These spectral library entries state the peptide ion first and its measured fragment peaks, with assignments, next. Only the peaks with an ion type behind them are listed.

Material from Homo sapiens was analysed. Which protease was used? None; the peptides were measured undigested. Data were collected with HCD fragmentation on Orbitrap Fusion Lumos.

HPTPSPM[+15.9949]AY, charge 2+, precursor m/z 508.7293
835.378 56% <b8> / 817.362 11% <b8-H2O> / 771.379 13% <b8-CH4SO> / 764.341 91% <b7> / 746.327 18% <b7-H2O> /
700.341 20% <b7-CH4SO> / 520.252 100% <b5> / 502.241 56% <b5-H2O> / 497.206 19% <y4> / 476.731 23% <parent-CH4SO++> /
382.674 68% <b7++> / 373.669 49% <b7-H2O++> / 309.156 62% <b6++> / 300.151 51% <b6-H2O++> / 253.118 60% <y2> /
245.096 15% <PM[+15.9949] internal> / 235.119 42% <b2> / 199.109 10% <PT internal> / 182.081 87% <y1> / 181.097 19% <PT-H2O internal> /
136.076 49% <imm Y> / 110.071 41% <imm H>
P(correct): 99%